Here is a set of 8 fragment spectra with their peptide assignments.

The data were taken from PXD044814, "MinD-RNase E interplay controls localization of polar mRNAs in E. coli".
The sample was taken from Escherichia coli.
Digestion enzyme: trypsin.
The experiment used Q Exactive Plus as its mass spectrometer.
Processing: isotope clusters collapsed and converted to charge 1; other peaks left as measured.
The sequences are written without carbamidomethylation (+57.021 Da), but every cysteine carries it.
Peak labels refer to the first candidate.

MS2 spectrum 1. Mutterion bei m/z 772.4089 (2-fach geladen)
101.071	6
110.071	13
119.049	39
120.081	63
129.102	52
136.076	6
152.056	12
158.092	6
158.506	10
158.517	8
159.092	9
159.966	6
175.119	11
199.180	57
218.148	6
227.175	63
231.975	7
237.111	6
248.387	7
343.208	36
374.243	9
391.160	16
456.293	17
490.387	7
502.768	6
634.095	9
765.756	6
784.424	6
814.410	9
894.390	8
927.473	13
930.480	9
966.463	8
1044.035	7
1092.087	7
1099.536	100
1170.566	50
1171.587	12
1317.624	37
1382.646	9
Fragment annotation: 175.12 is y1; 343.21 is y3; 456.29 is y4; 814.41 is y7; 1099.54 is y10; 1170.57 is y11; 227.18 is b2; 374.24 is b3; 158.09 is y1-17; 199.18 is a2; 391.16 is internal FAGD; 101.07 is imm Q; 120.08 is imm F
Match: ILFAGDLQDDLPAR
Chance of being right: 99%
Molecular formula: C69H110N18O22
Mass error: -0.6 ppm
Share of listed intensity explained: 58%
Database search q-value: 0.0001
Taxon: Escherichia coli

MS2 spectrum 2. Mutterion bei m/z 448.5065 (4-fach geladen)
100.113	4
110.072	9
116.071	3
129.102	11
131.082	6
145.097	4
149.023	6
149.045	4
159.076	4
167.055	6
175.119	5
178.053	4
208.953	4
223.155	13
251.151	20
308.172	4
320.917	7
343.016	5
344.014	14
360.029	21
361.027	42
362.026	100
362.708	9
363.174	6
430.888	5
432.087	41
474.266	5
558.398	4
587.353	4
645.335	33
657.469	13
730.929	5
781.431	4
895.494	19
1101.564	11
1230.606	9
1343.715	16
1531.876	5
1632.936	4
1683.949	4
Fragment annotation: 558.40 is y5; 657.47 is y6; 730.93 is y13^2; 1531.88 is y14; 1632.94 is y15; 159.08 is b2; 129.10 is y1-18; 131.08 is a2
Match: ASTAMEKSNTIVLKVAK
Chance of being right: 90%
Molecular formula: C77H139N21O25S
Mass error: -0.2 ppm
Share of listed intensity explained: 10%
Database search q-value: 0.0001
Taxon: Escherichia coli

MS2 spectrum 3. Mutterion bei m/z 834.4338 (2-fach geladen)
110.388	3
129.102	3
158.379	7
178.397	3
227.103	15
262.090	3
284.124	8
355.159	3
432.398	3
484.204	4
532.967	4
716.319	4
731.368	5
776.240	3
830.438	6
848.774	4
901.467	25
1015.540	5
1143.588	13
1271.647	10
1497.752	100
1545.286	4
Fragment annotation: 731.37 is y6; 830.44 is y7; 901.47 is y8; 1143.59 is y10; 1271.65 is y12; 1497.75 is y14; 227.10 is internal PE; 284.12 is internal PEG; 355.16 is internal PEGA; 484.20 is internal PEGAE
Match: GLPEGAEIAVQLEGER
Chance of being right: 90%
Molecular formula: C71H118N20O26
Mass error: +0.3 ppm
Share of listed intensity explained: 80%
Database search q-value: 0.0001
Taxon: Escherichia coli

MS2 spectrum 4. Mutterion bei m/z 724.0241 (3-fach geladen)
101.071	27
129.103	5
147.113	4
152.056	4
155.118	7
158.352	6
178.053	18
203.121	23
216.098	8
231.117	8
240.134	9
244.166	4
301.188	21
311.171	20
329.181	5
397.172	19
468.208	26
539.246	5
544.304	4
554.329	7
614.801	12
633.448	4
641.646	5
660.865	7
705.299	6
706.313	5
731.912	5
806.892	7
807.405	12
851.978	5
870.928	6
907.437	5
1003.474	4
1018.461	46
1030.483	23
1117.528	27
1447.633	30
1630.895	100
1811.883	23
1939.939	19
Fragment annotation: 147.11 is y1; 301.19 is y3; 806.89 is y15^2; 870.93 is y16^2; 1811.88 is y17; 1939.94 is y18; 231.12 is b2; 129.10 is y1-18; 1003.47 is b19-18^2; 203.12 is a2; 101.07 is imm Q
Match: VMQAQGSQLTNKYAEGYPGK
Chance of being right: 90%
Molecular formula: C94H148N26O31S
Mass error: -0.9 ppm
Share of listed intensity explained: 25%
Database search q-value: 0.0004
Taxon: Escherichia coli

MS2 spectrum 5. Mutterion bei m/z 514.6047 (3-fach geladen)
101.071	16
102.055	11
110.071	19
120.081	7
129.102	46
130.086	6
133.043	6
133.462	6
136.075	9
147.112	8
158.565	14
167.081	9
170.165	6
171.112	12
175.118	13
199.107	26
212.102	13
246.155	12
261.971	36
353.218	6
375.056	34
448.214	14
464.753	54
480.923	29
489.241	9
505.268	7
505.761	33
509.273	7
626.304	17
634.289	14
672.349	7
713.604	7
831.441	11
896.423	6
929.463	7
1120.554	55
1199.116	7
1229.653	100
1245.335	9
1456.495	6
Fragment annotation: 147.11 is y1; 1229.65 is y10; 672.35 is y11^2; 480.92 is y12^3; 199.11 is b2; 129.10 is y1-18; 130.09 is y1-17; 171.11 is a2; 102.06 is imm E; 133.04 is imm C(cam)
Match: TPNPDILCNKEIK
Chance of being right: 90%
Molecular formula: C66H112N18O22S
Mass error: +0.2 ppm
Share of listed intensity explained: 35%
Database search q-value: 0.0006
Taxon: Escherichia coli

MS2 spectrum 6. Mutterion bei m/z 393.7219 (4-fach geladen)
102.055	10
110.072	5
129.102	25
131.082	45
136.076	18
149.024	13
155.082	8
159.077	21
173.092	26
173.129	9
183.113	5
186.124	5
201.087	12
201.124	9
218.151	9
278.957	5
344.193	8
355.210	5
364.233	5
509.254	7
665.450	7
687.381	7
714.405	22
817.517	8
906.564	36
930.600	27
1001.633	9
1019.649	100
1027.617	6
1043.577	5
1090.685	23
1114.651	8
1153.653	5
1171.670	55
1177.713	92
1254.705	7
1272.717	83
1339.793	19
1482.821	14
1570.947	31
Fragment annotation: 714.41 is y5; 1027.62 is y8; 1114.65 is y9; 1171.67 is y10; 1272.72 is y11; 201.09 is b2; 129.10 is y1-18; 1153.65 is y10-18; 1254.71 is y11-18; 1482.82 is y13-18; 173.09 is a2; 102.06 is imm E
Match: AEVTGSGKKPWRQK
Chance of being right: 90%
Molecular formula: C69H114N22O20
Mass error: +0.3 ppm
Share of listed intensity explained: 34%
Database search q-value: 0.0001
Taxon: Escherichia coli

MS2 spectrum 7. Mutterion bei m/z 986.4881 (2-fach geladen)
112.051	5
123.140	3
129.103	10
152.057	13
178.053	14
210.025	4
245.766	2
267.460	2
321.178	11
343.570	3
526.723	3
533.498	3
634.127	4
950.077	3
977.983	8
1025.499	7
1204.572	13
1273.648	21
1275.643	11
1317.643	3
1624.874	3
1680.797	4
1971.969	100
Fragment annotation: 321.18 is y3; 1204.57 is y11; 1317.64 is y12; 1680.80 is y15; 129.10 is y1-18; 977.98 is precursor-17^2; 1971.97 is precursor
Match: YKFDTIADNENLNISSK
Chance of being right: 90%
Molecular formula: C86H134N22O31
Mass error: +1.6 ppm
Share of listed intensity explained: 59%
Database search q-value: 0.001
Taxon: Escherichia coli

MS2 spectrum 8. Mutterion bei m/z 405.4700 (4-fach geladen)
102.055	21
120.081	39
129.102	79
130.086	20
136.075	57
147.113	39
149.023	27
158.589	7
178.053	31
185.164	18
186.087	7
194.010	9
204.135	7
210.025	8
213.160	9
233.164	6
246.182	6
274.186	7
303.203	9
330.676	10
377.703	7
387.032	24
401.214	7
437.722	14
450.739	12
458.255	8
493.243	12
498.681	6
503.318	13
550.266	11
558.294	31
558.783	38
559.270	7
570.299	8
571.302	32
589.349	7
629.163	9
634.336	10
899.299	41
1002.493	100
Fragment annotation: 147.11 is y1; 246.18 is y2; 303.20 is y3; 503.32 is y5; 458.26 is b4; 450.74 is b8^2; 129.10 is y1-18; 130.09 is y1-17; 377.70 is b7-17^2; 550.27 is b10-17^2; 401.21 is precursor-17^4; 102.06 is imm E
Match: RGMLKGQESEVTGVK
Chance of being right: 90%
Molecular formula: C67H119N21O23S
Mass error: +0.0 ppm
Share of listed intensity explained: 29%
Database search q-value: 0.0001
Taxon: Escherichia coli